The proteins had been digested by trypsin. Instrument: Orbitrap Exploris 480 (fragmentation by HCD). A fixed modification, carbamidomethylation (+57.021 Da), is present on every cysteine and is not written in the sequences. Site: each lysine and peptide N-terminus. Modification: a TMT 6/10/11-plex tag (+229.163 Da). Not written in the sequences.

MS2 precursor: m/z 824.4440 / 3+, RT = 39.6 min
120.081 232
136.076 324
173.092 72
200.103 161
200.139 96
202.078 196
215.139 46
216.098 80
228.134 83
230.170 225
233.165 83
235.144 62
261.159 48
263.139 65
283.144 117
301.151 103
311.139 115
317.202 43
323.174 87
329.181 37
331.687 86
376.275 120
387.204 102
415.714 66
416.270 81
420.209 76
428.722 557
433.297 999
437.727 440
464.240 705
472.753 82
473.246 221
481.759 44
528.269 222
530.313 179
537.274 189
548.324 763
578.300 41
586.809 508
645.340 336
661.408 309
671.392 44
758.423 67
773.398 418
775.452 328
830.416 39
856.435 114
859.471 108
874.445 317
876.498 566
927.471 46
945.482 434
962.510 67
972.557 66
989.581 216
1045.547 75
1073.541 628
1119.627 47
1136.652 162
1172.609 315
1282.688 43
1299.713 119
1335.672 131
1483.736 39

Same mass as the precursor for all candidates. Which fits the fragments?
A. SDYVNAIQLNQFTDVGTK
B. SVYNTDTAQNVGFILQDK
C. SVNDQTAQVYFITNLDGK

Candidate C.

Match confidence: 0.99
Assignments: 120.081 imm. F | 136.076 imm. Y | 173.092 internal TA | 200.103 internal AQ | 200.139 internal QV-CO | 215.139 internal IT | 216.098 internal TN | 228.134 internal QV | 230.170 tag ion | 233.165 internal FI-CO | 235.144 internal VY-CO | 261.159 internal FI | 263.139 internal VY | 283.144 internal YF-CO | 301.151 internal QTA | 311.139 internal YF | 317.202 b1 | 329.181 internal ITN | 376.275 y1 | 416.270 b2 | 433.297 y2 | 530.313 b3 | 548.324 y3 | 645.340 b4 | 661.408 y4 | 758.423 y5-NH3 | 773.398 b5 | 775.452 y5 | 856.435 b6-H2O | 859.471 y6-NH3 | 874.445 b6 | 876.498 y6 | 927.471 b7-H2O | 945.482 b7 | 962.510 y15-H2O++ | 972.557 y7-NH3 | 989.581 y7 | 1045.547 a8 | 1073.541 b8 | 1119.627 y8-NH3 | 1136.652 y8 | 1172.609 b9 | 1282.688 y9-NH3 | 1299.713 y9 | 1335.672 b10